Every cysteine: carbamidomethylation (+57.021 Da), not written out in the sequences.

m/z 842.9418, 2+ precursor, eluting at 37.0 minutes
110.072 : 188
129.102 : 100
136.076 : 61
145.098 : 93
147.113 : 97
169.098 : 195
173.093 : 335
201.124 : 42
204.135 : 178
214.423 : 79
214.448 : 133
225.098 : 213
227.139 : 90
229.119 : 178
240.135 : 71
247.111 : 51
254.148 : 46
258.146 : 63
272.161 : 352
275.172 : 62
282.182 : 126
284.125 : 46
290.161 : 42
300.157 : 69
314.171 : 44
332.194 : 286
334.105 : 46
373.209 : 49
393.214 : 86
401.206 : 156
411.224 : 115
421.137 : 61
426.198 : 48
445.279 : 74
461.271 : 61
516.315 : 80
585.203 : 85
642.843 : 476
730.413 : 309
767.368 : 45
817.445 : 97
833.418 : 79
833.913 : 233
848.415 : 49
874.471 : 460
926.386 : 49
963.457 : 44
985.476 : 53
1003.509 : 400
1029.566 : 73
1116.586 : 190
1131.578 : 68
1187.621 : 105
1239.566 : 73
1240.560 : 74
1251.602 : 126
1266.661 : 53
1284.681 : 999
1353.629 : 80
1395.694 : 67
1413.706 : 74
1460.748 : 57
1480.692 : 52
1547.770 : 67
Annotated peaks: nothing assigned
Potential peptides: unidentified
Measured neutral mass: 1683.869 Da

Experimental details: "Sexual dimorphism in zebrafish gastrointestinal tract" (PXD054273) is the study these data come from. The material is from Danio rerio. Sample details: material: gastrointestinal tract. Digestion was done with trypsin. Acquisition: HCD on Q Exactive HF.